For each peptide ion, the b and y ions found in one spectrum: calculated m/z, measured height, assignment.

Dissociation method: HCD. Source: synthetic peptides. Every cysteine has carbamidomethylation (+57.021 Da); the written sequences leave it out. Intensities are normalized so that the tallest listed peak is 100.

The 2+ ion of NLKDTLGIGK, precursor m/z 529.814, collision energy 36
147.113 27 y1
204.134 100 y2
228.134 14 b2
317.218 16 y3
356.229 3 b3
374.240 44 y4
416.250 35 y8^2
471.256 9 b4
472.792 15 y9^2
487.324 16 y5
572.304 7 b5
588.372 34 y6
685.388 16 b6
703.398 93 y7
742.409 15 b7
831.493 100 y8
855.493 3 b8
912.515 2 b9
944.578 5 y9

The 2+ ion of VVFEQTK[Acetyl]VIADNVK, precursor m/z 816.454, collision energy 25
147.113 21 y1
199.144 40 b2
246.181 3 y2
346.213 22 b3
360.224 14 y3
475.251 44 y4
546.288 63 y5
579.330 17 y10^2
603.314 11 b5
643.851 11 y11^2
659.372 59 y6
704.361 4 b6
717.385 100 y12^2
758.441 60 y7
766.920 3 y13^2
874.467 18 b7
928.546 46 y8
973.535 19 b8
1029.594 67 y9
1086.619 21 b9
1157.652 49 y10
1286.695 42 y11
1433.763 49 y12
1485.795 4 b13

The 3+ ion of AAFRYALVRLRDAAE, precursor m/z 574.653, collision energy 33
143.081 30 b2
148.060 100 y1
219.098 33 y2
340.679 11 b6^2
415.728 4 y7^2
465.262 7 y8^2
521.804 11 y9^2
524.806 26 b9^2
557.322 19 y10^2
561.263 7 y5
609.314 11 b5
638.854 78 y11^2
674.347 33 y6
680.352 30 b6
716.912 4 b12^2
793.436 30 b7
892.504 4 b8

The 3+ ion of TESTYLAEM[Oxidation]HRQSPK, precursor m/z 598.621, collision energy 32
147.113 5 y1
231.098 46 b2
244.166 10 y2
318.130 5 b3
331.198 2 y3
459.256 2 y4
514.751 4 y8^2
550.269 20 y9^2
606.811 25 y10^2
615.357 4 y5
688.343 23 y11^2
738.867 17 y12^2
752.416 4 y6
766.362 2 b7
782.383 100 y13^2
846.904 8 y14^2
899.452 3 y7
1028.494 3 y8
1099.531 6 y9
1212.615 2 y10

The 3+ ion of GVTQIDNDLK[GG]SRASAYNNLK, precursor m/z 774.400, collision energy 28
147.113 5 y1
157.097 9 b2
258.145 7 b3
260.197 4 y2
374.240 3 y3
386.203 6 b4
499.287 2 b5
562.296 7 y10^2
683.365 10 y11^2
722.383 25 y6
739.907 12 y12^2
797.421 10 y13^2
854.442 32 y14^2
911.956 100 y15^2
968.498 94 y16^2
1032.527 21 y17^2
1083.051 24 y18^2

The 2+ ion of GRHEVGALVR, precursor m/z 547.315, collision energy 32
175.119 100 y1
214.130 39 b2
354.183 33 b7^2
410.725 35 b8^2
440.754 51 y8^2
480.231 28 b4
614.398 42 y6
743.441 27 y7
820.442 49 b8
880.500 83 y8
919.511 31 b9

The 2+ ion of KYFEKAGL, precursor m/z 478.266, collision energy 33
132.102 25 y1
189.123 38 y2
260.160 8 y3
292.166 17 b2
388.255 96 y4
439.234 8 b3
517.298 46 y5
568.277 25 b4
664.366 100 y6
767.409 4 b6
824.430 4 b7
827.430 50 y7

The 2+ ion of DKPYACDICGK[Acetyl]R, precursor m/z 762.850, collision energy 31
175.119 4 y1
244.129 6 b2
402.246 4 y3
475.713 1 y7^2
562.277 11 y4
575.282 1 b5
592.763 3 y9^2
641.289 100 y10^2
675.361 16 y5
705.337 16 y11^2
790.388 13 y6
950.418 35 y7
1021.455 55 y8
1184.519 27 y9
1281.571 69 y10

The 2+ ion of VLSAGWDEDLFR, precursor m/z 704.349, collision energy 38
175.119 54 y1
213.160 80 b2
300.192 21 b3
322.187 20 y2
428.250 1 b5
435.271 95 y3
550.298 30 y4
679.341 68 y5
794.368 60 y6
980.447 25 y7
1037.469 71 y8
1108.506 33 y9
1195.538 100 y10
1308.622 7 y11

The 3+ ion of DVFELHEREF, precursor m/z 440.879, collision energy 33
166.086 100 y1
215.103 15 b2
226.119 7 y3^2
359.169 73 y5^2
415.711 44 y6^2
451.230 15 y3
480.233 33 y7^2
553.767 61 y8^2
580.273 41 y4
717.331 54 y5
830.416 32 y6
959.458 8 y7

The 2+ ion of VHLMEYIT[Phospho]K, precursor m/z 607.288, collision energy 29
147.113 12 y1
237.135 100 b2
350.219 34 b3
557.754 7 y8^2
610.302 10 b5
773.365 16 b6
864.357 11 y6
886.449 13 b7
977.441 30 y7